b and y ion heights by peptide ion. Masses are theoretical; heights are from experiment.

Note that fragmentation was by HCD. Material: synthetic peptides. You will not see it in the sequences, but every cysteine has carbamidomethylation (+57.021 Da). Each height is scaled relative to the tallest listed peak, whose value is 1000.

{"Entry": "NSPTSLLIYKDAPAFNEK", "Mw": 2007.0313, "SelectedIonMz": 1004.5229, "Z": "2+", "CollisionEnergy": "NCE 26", "ms2": [[147.113, 78, "y1"], [390.198, 126, "y3"], [537.267, 108, "y4"], [600.299, 73, "b6"], [705.357, 414, "y6"], [713.383, 182, "b7"], [776.394, 306, "y7"], [826.467, 146, "b8"], [891.421, 161, "y8"], [903.985, 1000, "y16 2+"], [931.470, 118, "b17 2+"], [947.501, 157, "y17 2+"], [989.530, 141, "b9"], [1019.516, 191, "y9"], [1182.579, 553, "y10"], [1232.652, 95, "b11"], [1295.663, 409, "y11"], [1303.689, 166, "b12"], [1408.747, 336, "y12"], [1471.779, 88, "b14"], [1521.831, 99, "y13"], [1732.891, 94, "b16"], [1806.964, 84, "y16"]]}

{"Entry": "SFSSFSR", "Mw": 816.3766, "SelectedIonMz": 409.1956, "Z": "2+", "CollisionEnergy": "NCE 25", "ms2": [[175.119, 143, "y1"], [235.108, 231, "b2"], [262.151, 33, "y2"], [322.140, 31, "b3"], [365.680, 12, "y6 2+"], [409.219, 274, "y3"], [496.251, 186, "y4"], [583.283, 1000, "y5"], [730.352, 25, "y6"]]}

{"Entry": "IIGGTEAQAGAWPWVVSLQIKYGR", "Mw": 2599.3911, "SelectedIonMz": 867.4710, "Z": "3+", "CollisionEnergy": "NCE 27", "ms2": [[175.119, 228, "y1"], [227.175, 396, "b2"], [232.140, 104, "y2"], [284.197, 113, "b3"], [395.204, 159, "y3"], [523.299, 167, "y4"], [571.309, 131, "b6"], [723.417, 638, "y12 2+"], [764.441, 177, "y6"], [816.456, 432, "y13 2+"], [841.441, 142, "b9"], [880.486, 771, "y15 2+"], [916.004, 647, "y16 2+"], [964.557, 312, "y8"], [969.500, 93, "b11"], [980.034, 484, "y17 2+"], [1015.552, 597, "y18 2+"], [1063.626, 339, "y9"], [1080.073, 251, "y19 2+"], [1130.597, 155, "y20 2+"], [1155.579, 110, "b12"], [1162.694, 217, "y10"], [1187.619, 1000, "y22 2+"], [1213.647, 466, "b23 2+"], [1445.826, 585, "y12"], [1631.906, 190, "y13"]]}